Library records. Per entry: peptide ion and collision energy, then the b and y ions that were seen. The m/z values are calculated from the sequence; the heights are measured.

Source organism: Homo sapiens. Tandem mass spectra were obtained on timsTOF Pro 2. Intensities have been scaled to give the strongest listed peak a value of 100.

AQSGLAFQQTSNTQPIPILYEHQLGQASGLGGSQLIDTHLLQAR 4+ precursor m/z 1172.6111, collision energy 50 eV
344.16 68 (b4), 374.21 43 (y3), 419.75 65 (y7(2+)), 457.24 16 (b5), 477.26 57 (y8(2+)), 487.30 91 (y4), 528.28 77 (b6), 533.80 59 (y9(2+)),
600.38 68 (y5), 675.35 36 (b7), 726.40 36 (y13(2+)), 754.91 72 (y14(2+)), 811.45 94 (y15(2+)), 883.48 62 (y17(2+)), 919.00 100 (y18(2+)), 931.46 35 (b9),
953.52 14 (y8), 1066.60 61 (y9), 1119.54 14 (b11), 1132.11 99 (y22(2+)), 1179.68 33 (y10), 1333.68 35 (b24(2+)), 1334.63 88 (b13), 1346.69 14 (y25(2+)),
1403.24 77 (y26(2+)), 1508.30 70 (y28(2+)), 1508.82 32 (y14), 1533.77 70 (b29(2+)), 1672.83 14 (b16)

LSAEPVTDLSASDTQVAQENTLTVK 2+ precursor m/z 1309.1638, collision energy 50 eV
347.23 24 (y3), 561.36 23 (y5), 597.32 100 (b6), 926.48 49 (b9), 932.50 13 (y8), 1003.54 52 (y9), 1013.51 43 (b10), 1084.55 24 (b11),
1102.61 33 (y10), 1230.67 34 (y11), 1331.72 10 (y12), 1446.74 26 (y13), 1604.81 10 (y15), 1691.84 11 (y16)

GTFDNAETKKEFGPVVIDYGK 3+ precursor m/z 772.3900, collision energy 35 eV
204.13 44 (y2), 306.14 31 (b3), 367.20 57 (y3), 421.17 64 (b4), 547.80 81 (y10(2+)), 595.31 15 (y5), 611.29 81 (b11(2+)), 684.83 53 (b12(2+)),
694.38 47 (y6), 761.86 34 (b14(2+)), 793.45 26 (y7), 836.34 12 (b8), 890.50 28 (y8), 947.52 24 (y9), 1005.51 100 (y18(2+)), 1056.52 51 (b19(2+)),
1079.05 81 (y19(2+)), 1092.53 12 (b10), 1425.66 15 (b13)

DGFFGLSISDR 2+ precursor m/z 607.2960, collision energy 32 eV
320.12 72 (b3), 377.18 70 (y3), 490.26 84 (y4), 524.21 35 (b5), 577.29 100 (y5), 690.38 66 (y6), 747.40 57 (y7), 894.47 10 (y8),
1041.54 47 (y9)

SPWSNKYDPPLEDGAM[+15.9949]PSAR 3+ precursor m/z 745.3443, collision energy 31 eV
333.19 35 (y3), 371.17 41 (b3), 430.24 45 (y4), 489.72 64 (b8(2+)), 538.25 48 (b9(2+)), 586.77 8 (b10(2+)), 628.80 57 (y12(2+)), 643.31 100 (b11(2+)),
705.33 11 (y7), 707.84 28 (b12(2+)), 765.35 34 (b13(2+)), 820.36 31 (y8), 829.38 35 (b15(2+)), 888.91 20 (y16(2+)), 932.43 26 (y17(2+)), 949.40 19 (y9),
951.42 8 (b17(2+)), 978.43 9 (b8), 1025.47 42 (y18(2+)), 1062.49 21 (y10)